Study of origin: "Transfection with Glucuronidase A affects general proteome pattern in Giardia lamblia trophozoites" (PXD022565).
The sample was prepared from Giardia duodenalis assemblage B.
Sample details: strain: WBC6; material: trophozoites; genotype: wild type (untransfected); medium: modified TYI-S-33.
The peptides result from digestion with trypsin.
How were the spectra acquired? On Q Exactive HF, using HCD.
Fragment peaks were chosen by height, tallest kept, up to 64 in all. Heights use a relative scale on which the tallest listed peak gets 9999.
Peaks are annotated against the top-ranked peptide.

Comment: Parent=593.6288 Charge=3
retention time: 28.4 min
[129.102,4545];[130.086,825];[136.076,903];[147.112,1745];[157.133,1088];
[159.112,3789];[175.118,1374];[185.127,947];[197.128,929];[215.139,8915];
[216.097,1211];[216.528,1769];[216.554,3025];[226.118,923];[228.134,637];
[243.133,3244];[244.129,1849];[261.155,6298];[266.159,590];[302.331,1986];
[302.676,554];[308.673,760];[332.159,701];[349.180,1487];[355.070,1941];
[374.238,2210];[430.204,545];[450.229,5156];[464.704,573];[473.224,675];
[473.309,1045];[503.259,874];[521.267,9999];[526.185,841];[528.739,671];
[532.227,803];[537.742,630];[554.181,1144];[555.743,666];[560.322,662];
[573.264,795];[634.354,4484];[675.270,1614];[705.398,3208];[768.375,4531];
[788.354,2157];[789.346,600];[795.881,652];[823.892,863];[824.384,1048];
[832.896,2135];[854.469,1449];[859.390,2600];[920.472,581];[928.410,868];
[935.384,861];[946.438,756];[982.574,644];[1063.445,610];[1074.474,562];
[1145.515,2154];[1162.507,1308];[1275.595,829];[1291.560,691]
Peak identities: 136.076 is imm. Y; 175.118 is y1; 308.673 is y6-H2O++; 332.159 is y3-NH3; 349.180 is y3; 430.204 is b8++; 450.229 is y4; 464.704 is b9-H2O++; 503.259 is y5-H2O; 521.267 is y5; 528.739 is b10-H2O++; 537.742 is b10++; 573.264 is b11++; 634.354 is y6; 675.270 is b6; 705.398 is y7; 788.354 is b7; 859.390 is b8; 920.472 is y9; 928.410 is b9-H2O; 946.438 is b9; 1074.474 is b10; 1145.515 is b11
Best match: SSEYHALASQALATSSR
Chance of being right: 99%
Other possibilities: none
Mass error: +2.9 ppm
Bonds covered: 10 of 16
Source protein: Chromosome segregation protein SMC (QR46_4593, A0A132NMY9)
Residues: 90-106
Organism: Giardia duodenalis
Observed mass: 1777.865 Da